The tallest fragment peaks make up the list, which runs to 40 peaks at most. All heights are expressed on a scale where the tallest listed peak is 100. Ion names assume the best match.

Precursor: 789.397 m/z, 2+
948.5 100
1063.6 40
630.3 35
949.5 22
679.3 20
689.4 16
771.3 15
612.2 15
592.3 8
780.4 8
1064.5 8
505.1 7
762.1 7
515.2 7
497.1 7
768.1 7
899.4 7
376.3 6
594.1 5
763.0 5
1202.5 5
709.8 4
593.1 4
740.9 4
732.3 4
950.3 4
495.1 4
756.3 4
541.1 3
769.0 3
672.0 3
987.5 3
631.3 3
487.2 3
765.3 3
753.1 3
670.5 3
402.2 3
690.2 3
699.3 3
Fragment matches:
m/z 376.3: y1+ +K[TMT6plex]
m/z 592.3: y3+ +SE
m/z 679.3: y4+ +S
m/z 948.5: y7+ +PAT
m/z 1063.6: y8+ +D
m/z 689.4: y12++
m/z 402.2: b5+
m/z 515.2: b6+ +L
m/z 630.3: b7+ +D
m/z 899.4: b10+ +PAT
m/z 1202.5: b13+ +SSE
m/z 497.1: b6-H2O+
m/z 612.2: b7-H2O+
m/z 487.2: a6+
m/z 699.3: a8+
m/z 631.3: b7+ M+1
m/z 949.5: y7+ M+1
m/z 1064.5: y8+ M+1
Peptide matches:
- AEGSGLDPATSSEK[TMT6plex] (99%)
Modified residues: a TMT 6/10/11-plex tag on K14; Formula: C62[13C]4H109N16[15N]O27; Share of listed intensity explained: 74%; Cleavages seen: 7 of 13; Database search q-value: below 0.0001; From protein: Anoctamin-8 (ANO8, Q9HCE9); Precursor neutral mass: 1576.779 Da

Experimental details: The analysed material came from Homo sapiens. Sample conditions: strain: SH-SY5Y; material: cell lysate; extract: streptavidin enrichment of probe-labelled proteins. Digestion enzyme: trypsin. Recorded with CID fragmentation (instrument: Orbitrap Fusion Lumos). Fragment tolerance: 0.5 m/z.